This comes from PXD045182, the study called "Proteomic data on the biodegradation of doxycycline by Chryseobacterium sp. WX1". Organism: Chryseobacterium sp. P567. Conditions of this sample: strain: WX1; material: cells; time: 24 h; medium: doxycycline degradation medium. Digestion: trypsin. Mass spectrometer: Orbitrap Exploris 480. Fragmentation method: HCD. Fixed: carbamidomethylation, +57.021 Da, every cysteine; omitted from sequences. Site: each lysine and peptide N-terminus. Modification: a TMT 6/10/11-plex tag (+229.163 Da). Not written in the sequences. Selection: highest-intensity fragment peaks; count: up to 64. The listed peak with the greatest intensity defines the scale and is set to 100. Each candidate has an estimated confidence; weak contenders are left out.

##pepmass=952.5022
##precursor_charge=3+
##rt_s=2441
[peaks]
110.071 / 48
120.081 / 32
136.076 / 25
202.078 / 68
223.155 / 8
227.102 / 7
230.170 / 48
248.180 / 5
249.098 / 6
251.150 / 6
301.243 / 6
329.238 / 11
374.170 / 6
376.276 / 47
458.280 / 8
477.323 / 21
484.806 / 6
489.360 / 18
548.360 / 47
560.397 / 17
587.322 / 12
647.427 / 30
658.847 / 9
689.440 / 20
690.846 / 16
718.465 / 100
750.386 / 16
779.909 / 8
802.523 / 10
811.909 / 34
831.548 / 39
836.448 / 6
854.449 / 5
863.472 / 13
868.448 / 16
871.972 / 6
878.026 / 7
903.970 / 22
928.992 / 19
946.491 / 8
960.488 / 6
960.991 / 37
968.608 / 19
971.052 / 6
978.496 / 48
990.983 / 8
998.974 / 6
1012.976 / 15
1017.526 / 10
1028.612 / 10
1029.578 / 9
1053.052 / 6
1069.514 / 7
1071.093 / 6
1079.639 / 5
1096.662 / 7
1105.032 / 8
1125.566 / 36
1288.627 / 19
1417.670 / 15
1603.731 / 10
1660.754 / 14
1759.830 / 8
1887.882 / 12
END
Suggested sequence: VEEYLDFYEGEGVQHIAVATK
Posterior probability: 0.99
Mods: only the fixed ones
Chemical formula: C125[13C]8H201N27[15N]2O40
Monoisotopic mass: 2854.4795 Da
Error: +1.9 ppm
Bonds covered: 19 of 20
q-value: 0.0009
Peptide ends: one end was not made by the enzyme
Stretches of unproven order: G10-E11
Peak identities: 110.071 immonium H; 120.081 immonium F; 136.076 immonium Y; 223.155 int HI-CO; 230.170 intact tag; 251.150 int HI; 301.243 a1; 329.238 b1; 376.276 y1; 458.280 b2; 477.323 y2; 484.806 y7++; 548.360 y3; 587.322 b3; 647.427 y4; 718.465 y5; 750.386 b4; 831.548 y6; 863.472 b5; 946.491 parent-H2O+++; 960.488 b6-H2O; 968.608 y7; 978.496 b6; 1012.976 b15++; 1069.514 b16++; 1079.639 y8-NH3; 1096.662 y8; 1105.032 b17++; 1125.566 b7; 1288.627 b8; 1417.670 b9; 1603.731 b11; 1660.754 b12; 1759.830 b13; 1887.882 b14